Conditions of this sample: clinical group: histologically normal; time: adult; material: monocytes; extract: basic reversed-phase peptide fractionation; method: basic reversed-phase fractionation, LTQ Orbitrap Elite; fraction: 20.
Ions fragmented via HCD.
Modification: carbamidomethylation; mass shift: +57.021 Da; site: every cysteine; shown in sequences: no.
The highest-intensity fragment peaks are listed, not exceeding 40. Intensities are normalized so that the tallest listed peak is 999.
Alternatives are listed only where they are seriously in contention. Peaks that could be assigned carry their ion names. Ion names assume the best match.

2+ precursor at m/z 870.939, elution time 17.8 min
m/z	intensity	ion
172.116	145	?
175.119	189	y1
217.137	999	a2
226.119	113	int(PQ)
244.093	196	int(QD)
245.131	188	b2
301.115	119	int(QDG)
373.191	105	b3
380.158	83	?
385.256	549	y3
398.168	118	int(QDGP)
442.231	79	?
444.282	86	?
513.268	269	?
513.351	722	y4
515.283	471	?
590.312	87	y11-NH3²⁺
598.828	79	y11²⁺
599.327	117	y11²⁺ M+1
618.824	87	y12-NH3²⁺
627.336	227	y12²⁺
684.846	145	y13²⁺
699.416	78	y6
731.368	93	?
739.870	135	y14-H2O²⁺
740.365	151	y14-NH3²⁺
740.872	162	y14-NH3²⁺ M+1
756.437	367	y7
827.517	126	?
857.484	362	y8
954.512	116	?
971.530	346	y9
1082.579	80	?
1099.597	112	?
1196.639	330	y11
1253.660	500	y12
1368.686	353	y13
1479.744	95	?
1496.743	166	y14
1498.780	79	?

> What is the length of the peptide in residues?
Its length is 16 residues.

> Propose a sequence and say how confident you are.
{"MIQDGPQNTGADKPLR": "near certain, 99%"}

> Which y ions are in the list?
y1, y3, y4, y6, y7, y8, y9, y11, y12, y13 and y14.

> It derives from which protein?
Far upstream element-binding protein 1 (FUBP1, Q96AE4), residues 221 to 236.